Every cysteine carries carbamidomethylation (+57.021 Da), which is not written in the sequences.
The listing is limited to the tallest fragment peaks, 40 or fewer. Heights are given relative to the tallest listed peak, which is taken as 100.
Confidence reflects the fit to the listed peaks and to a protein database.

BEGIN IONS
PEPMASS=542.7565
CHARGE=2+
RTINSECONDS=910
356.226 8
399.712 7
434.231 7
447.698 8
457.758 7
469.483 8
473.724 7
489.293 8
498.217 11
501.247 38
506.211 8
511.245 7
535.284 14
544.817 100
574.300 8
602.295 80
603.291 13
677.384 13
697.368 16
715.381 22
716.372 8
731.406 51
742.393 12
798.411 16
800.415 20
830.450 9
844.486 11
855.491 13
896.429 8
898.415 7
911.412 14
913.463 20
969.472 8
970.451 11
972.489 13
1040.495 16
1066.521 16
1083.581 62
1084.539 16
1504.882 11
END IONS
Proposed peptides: {"DGNT(-h2o)LTYYR": 0.90}
Mods: dehydration on T4; Molecular formula: C48H69N13O16; Precursor mass error: -0.1 ppm; Share of listed intensity explained: 24%; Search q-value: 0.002; Taxon: Homo sapiens; Order taken from the database: D1-N3, Y7-R9
What each peak is:
y3: 501.247
y4: 602.295
y5: 715.381
y6: 798.411
y6^2: 399.712
y5-18: 697.368

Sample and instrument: Source organism: Homo sapiens. Protease used: trypsin. The mass spectrometer used for acquisition was maXis.